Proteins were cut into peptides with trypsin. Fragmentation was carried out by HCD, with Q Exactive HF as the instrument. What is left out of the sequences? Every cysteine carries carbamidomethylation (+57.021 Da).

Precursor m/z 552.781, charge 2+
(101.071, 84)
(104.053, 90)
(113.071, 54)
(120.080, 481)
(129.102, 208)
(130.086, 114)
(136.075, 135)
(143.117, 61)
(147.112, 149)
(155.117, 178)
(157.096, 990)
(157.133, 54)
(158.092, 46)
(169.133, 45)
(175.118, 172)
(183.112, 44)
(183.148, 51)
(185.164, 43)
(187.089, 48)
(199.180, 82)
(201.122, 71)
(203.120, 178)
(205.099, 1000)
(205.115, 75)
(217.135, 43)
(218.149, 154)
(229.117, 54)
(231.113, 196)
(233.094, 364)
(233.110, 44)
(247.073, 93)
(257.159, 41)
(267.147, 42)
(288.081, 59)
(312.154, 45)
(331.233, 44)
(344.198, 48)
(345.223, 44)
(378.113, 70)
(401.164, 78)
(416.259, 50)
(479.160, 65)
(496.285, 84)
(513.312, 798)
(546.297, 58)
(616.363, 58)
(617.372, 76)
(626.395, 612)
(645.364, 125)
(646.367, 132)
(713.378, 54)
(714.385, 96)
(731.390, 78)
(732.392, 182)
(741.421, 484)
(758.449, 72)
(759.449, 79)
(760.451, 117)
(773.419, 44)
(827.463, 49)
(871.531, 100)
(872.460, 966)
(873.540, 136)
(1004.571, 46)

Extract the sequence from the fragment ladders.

The 2+ precursor ion, m/z 552.781, has neutral mass 1103.547 Da.

Take water plus a proton (19.018) as the start and read the y series from the C-terminus:
y1 175.118: +156.100 = R
y3 345.223: +170.105 = a gap that fits A + V, or G + L/I (order open)
y4 416.259: +71.036 = A
y5 513.312: +97.053 = P
y6 626.395: +113.083 = L/I
y7 741.421: +115.026 = D
y8 872.460: +131.039 = M
From the final y ion to the whole peptide (MH+): 232.09 = a gap that fits M + T (order open)

For the b series, read from the N-terminus and start from a proton (1.007):
b2 233.094: +232.087 = a gap that fits M + T (order open)
b4 479.160: +246.066 = a gap that fits D + M (order open)

Result: [232.087]MDLPA[170.105]R, incomplete where a mass is shown. L = Leu or Ile.

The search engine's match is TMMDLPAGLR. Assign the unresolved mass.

232.087 = TM (calculated 232.088)
170.105 = GL (calculated 170.106)
Whole peptide: calculated 1103.547 Da, measured 1103.547.

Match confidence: 0.99
Marked peaks:
104.053	imm M
158.092	y1-NH3
175.118	y1
201.122	int. DL-CO
205.099	a2
229.117	int. DL
233.094	b2
247.073	int. MD
257.159	y5++
345.223	y3
378.113	int. MMD
416.259	y4
479.160	b4
496.285	y5-NH3
513.312	y5
626.395	y6
741.421	y7
872.460	y8